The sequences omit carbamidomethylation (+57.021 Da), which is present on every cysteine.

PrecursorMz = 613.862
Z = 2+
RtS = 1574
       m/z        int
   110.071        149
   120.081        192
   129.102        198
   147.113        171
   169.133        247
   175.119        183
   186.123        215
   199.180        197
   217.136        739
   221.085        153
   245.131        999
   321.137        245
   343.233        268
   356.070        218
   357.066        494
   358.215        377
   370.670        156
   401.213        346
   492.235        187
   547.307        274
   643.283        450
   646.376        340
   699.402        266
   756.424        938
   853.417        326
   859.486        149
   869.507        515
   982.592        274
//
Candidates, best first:
  IMLLGPTSAPVK, probability 0.70
  LMLLGPTSAPVK, probability 0.30
These differ only by I and L, which have the same mass.
Neutral mass: 1225.709 Da
Annotation, assuming the first: 147.113 (y1), 343.233 (y3), 699.402 (y7), 756.424 (y8), 869.507 (y9), 982.592 (y10), 245.131 (b2), 358.215 (b3), 129.102 (y1-H2O), 217.136 (a2)
Looks chimeric with: GYHADVPLENVVIESAK/3 at m/z 614.32, with 547.307 (y5), 643.283 (b6), 646.376 (y6), 853.417 (b8), 859.486 (y8)

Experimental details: Proteins were subjected to digestion with trypsin. Tandem mass spectra were obtained on Orbitrap Astral.